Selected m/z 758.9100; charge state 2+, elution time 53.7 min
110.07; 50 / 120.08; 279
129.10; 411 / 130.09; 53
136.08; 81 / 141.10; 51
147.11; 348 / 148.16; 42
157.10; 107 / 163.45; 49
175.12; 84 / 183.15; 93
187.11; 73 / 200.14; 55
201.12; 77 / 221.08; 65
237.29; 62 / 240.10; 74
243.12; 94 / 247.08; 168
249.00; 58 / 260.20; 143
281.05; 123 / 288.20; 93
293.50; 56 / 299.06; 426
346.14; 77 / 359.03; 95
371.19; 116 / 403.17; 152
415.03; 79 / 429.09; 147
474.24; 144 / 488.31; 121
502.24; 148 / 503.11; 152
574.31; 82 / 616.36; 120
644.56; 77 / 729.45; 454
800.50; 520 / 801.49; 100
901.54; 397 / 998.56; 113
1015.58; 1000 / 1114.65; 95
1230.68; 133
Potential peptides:
* GVMDVNTALQEVLK, probability 99%
Elemental formula: C65H113N17O22S | Backbone bonds with an ion: 10 of 13 | Protein match: Small ribosomal subunit protein eS12 (RPS12, P25398) | Location: 10-23 | Observed mass: 1515.805 Da
What each peak is: 147.11 = y1, 260.20 = y2, 488.31 = y4, 616.36 = y5, 729.45 = y6, 800.50 = y7, 901.54 = y8, 1015.58 = y9, 1114.65 = y10, 157.10 = b2, 403.17 = b4, 502.24 = b5, 130.09 = y1-NH3, 998.56 = y9-NH3, 129.10 = a2, 474.24 = a5, 247.08 = internal MD, 346.14 = internal VMD, 371.19 = internal LQE

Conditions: Species sampled: Homo sapiens. Fragmentation method: HCD.